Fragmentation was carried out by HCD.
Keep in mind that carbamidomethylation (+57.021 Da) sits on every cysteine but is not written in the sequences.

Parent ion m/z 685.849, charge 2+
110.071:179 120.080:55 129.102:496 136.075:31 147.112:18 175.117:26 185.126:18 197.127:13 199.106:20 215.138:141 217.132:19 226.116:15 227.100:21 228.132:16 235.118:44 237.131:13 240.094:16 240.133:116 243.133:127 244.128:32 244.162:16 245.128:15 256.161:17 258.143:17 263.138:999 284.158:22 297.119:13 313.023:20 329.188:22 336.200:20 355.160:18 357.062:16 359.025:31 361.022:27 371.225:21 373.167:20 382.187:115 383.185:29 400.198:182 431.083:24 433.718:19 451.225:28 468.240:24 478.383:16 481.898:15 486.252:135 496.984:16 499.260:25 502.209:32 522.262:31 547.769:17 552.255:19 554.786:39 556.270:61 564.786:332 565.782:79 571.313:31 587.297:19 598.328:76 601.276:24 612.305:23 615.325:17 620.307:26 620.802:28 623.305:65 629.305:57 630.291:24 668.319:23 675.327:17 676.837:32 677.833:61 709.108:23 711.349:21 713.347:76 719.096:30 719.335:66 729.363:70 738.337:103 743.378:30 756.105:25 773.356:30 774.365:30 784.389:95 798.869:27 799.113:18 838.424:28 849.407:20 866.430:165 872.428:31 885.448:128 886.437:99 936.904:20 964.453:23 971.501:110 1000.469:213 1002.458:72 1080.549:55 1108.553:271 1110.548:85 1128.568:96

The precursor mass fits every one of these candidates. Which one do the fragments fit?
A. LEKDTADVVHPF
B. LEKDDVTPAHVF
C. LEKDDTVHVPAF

A, namely LEKDTADVVHPF.

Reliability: confident
Fragment matches: y2 at 263.138, y3 at 400.198, y4 at 499.260, y5 at 598.328, y6 at 713.347, y7 at 784.389, y8 at 885.448, y9 at 1000.469, y10 at 1128.568, y10^2 at 564.786, y11^2 at 629.305, b2 at 243.133, b3 at 371.225, b4 at 486.252, b5 at 587.297, b7 at 773.356, b8 at 872.428, b9 at 971.501, b10 at 1108.553, b10^2 at 554.786, y2-H2O at 245.128, y3-H2O at 382.187, y10-H2O at 1110.548, y10-NH3^2 at 556.270, y11-H2O^2 at 620.307, y11-NH3^2 at 620.802, b4-H2O at 468.240, a2 at 215.138, parent-H2O^2 at 676.837, internal HP at 235.118, internal VH at 237.131, internal EK-H2O at 240.133, internal KD at 244.128, internal EK at 258.143, internal VVH at 336.200, internal EKD-H2O at 355.160, internal EKD at 373.167, internal DVVH at 451.225, imm H at 110.071, imm F at 120.080, b7 isotope at 774.365